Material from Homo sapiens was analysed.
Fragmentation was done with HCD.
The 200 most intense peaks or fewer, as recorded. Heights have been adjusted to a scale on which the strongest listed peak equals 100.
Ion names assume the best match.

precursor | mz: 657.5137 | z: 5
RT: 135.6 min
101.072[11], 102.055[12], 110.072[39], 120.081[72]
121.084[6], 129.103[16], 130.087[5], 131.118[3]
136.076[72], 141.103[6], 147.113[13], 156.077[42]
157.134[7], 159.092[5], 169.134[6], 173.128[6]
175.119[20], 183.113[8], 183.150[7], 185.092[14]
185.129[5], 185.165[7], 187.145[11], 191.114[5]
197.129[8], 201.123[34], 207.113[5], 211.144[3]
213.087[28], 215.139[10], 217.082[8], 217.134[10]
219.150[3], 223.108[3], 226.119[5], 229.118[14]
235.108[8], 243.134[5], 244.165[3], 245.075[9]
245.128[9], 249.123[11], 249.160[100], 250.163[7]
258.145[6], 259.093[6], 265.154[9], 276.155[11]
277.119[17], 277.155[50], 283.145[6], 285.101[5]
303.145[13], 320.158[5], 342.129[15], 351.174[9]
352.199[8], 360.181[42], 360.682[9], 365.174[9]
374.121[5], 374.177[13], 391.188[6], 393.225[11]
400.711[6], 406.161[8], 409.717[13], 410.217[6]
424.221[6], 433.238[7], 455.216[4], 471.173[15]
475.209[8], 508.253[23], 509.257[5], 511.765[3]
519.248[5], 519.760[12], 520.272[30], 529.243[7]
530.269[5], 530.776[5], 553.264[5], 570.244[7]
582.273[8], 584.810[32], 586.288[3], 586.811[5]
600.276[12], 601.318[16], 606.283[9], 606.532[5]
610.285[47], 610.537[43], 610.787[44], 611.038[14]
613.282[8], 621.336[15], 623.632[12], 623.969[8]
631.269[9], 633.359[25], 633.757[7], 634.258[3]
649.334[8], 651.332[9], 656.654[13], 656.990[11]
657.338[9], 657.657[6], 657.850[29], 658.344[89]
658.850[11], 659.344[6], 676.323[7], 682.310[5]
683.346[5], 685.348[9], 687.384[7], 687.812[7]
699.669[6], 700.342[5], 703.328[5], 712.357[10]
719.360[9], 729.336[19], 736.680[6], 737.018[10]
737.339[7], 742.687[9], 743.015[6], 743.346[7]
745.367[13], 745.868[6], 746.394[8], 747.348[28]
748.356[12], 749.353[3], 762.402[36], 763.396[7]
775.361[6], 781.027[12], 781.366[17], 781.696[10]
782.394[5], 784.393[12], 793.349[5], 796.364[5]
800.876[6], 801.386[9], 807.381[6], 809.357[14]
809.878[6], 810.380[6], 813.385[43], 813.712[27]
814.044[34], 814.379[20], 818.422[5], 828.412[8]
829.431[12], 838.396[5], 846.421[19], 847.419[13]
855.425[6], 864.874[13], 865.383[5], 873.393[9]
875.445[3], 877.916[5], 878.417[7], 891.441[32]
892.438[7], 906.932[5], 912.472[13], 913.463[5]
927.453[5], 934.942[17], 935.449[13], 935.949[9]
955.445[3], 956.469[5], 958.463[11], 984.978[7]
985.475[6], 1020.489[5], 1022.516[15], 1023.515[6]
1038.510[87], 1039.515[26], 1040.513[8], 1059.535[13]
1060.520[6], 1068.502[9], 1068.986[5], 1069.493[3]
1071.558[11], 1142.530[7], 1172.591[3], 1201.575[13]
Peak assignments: 101.072 [immonium Q]; 102.055 [immonium E]; 110.072 [immonium H]; 120.081 [immonium F]; 121.084 [immonium F isotope]; 156.077 [y1]; 187.145 [a2]; 197.129 [b2-H2O]; 215.139 [b2]; 229.118 [y5³⁺]; 303.145 [y2]; 342.129 [internal PDE]; 352.199 [b3]; 365.174 [b6-H2O²⁺]; 374.121 [internal DEE]; 374.177 [b6²⁺]; 471.173 [internal PDEE]; 529.243 [y4]; 530.269 [y8²⁺]; 530.776 [y8²⁺ isotope]; 570.244 [internal PDEEV]; 582.273 [b5-H2O]; 586.811 [y9²⁺]; 600.276 [b5]; 623.632 [y16³⁺]; 623.969 [y16³⁺ isotope]; 651.332 [y10²⁺]; 685.348 [y5]; 699.669 [y18³⁺]; 729.336 [b6-H2O]; 742.687 [y19³⁺]; 743.015 [y19³⁺ isotope]; 743.346 [y19³⁺ 2nd isotope]; 745.367 [y12²⁺]; 745.868 [y12²⁺ isotope]; 747.348 [b6]; 748.356 [b6 isotope]; 749.353 [b6 2nd isotope]; 781.027 [y20³⁺]; 781.366 [y20³⁺ isotope]; 781.696 [y20³⁺ 2nd isotope]; 796.364 [y6-NH3]; 800.876 [y13-NH3²⁺]; 813.385 [y6]; 818.422 [a7]; 828.412 [b7-H2O]; 846.421 [b7]; 847.419 [b7 isotope]; 877.916 [y14²⁺]; 878.417 [y14²⁺ isotope]; 912.472 [y7]; 934.942 [y16²⁺]; 935.449 [y16²⁺ isotope]; 935.949 [y16²⁺ 2nd isotope]; 1059.535 [y8]
Proposed sequence: TIHM[Oxidation]TFVPDEEVGGHQGMELFVQRPEFH, probability 99%
PTMs: oxidation on M4 | Chemical formula: C146H215N39O44S2 | Bond coverage: 20 of 27 | Protein match: Aminoacylase-1 (ACY1, Q03154) | Position in protein: 138-165 | Taxon: Homo sapiens | Precursor neutral mass: 3282.532 Da | Residues whose order the peaks leave open: T1-I2, M4-T5, E11-V12, H15-Q16, G17-M18, P25-E26